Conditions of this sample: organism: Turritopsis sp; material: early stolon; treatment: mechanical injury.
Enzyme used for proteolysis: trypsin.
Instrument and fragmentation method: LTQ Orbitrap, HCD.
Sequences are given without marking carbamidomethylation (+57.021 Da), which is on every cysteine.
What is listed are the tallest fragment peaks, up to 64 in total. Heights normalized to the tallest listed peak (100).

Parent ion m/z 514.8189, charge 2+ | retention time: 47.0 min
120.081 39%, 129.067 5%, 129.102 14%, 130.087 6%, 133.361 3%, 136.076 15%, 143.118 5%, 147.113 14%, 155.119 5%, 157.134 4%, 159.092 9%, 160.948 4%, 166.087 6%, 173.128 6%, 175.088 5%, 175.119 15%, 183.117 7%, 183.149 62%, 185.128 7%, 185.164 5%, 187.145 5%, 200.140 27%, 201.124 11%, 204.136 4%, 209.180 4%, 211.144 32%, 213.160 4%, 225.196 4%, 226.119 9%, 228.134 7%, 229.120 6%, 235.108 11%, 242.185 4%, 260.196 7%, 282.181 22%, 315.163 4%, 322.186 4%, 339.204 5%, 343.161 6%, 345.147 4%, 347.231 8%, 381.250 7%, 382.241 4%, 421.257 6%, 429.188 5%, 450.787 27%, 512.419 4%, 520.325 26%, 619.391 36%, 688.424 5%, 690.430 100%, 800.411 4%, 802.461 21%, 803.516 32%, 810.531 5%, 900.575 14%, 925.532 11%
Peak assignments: 175.119 = y1+ +R | 322.186 = y2+ +F | 421.257 = y3+ +V | 520.325 = y4+ +V | 619.391 = y5+ +V | 690.430 = y6+ +A | 803.516 = y7+ +L | 900.575 = y8+ +P | 450.787 = y8++ | 129.067 = b2+ +GA | 226.119 = b3+ +P | 339.204 = b4+ +L | 157.134 = LA-CO internal | 183.149 = PL-CO internal | 185.128 = LA internal | 211.144 = PL internal | 282.181 = APL internal | 381.250 = PLAV internal | 120.081 = imm. F
Assignment: GAPLAVVVFR [99%]
Elemental formula: C49H81N13O11; Error: +5.2 ppm; Explained intensity: 62%; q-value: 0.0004; Residues whose order the peaks leave open: G1-A2